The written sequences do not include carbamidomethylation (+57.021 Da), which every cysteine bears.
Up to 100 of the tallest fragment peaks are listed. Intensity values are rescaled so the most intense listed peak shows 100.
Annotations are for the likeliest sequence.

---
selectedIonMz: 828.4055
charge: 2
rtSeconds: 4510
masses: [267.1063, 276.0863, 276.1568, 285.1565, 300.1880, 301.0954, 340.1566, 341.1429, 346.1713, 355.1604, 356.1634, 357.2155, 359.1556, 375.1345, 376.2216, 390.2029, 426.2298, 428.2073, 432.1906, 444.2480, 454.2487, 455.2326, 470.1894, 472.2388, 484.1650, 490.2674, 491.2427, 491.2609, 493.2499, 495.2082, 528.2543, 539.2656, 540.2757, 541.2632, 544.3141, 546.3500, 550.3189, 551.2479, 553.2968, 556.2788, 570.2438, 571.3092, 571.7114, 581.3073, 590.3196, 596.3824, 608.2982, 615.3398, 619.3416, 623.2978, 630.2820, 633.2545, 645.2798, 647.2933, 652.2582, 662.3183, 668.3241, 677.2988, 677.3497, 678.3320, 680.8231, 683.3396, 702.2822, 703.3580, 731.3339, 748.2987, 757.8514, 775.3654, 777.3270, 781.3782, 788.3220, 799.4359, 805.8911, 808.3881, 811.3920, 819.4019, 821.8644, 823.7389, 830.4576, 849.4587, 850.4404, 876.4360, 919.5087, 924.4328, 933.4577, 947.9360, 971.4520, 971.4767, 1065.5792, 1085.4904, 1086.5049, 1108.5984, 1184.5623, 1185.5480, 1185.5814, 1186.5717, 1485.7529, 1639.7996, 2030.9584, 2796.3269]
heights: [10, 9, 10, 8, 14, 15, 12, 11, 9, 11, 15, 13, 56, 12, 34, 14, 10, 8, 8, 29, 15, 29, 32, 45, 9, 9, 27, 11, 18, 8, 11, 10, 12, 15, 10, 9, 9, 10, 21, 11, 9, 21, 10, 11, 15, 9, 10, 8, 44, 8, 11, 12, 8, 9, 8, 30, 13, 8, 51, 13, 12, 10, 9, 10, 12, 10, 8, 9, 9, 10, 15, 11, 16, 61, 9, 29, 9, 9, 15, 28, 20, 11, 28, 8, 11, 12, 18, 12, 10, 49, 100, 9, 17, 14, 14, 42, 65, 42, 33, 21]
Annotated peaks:
376.22	y3
491.24	y4
590.32	y5
677.35	y6
808.39	y7
971.45	y8
1085.49	y9
1184.56	y10
359.16	b4
472.24	b5
571.31	b6
341.14	b4-H2O
553.30	b6-H2O
668.32	b7-NH3
444.25	a5
819.40	precursor-H2O^2
490.27	IVNY internal
Ranking:
1) SVGDIVNYMSVDTQK (99%)
Modifications: none; Molecular formula: C70H114N18O26S; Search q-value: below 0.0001; Taxon: Schizosaccharomyces pombe; Order taken from the database: S1-D4, T13-K15

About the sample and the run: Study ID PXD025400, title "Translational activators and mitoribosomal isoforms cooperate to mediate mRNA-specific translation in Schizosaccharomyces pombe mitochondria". Species of origin: Schizosaccharomyces pombe 927. The study identifies translational activators (Cbp7, Cbp8) and partners controlling Cytb and Cox1 synthesis in fission yeast mitochondria. cMyc-tagged Cbp7, Mrh5 and Ppr4 were immunoprecipitated from mitochondrial extracts, with an untagged wild type as control, and co-purifying proteins were identified by LC-MS/MS. The peptides result from digestion with trypsin. The mass spectrometer used for acquisition was timsTOF Pro.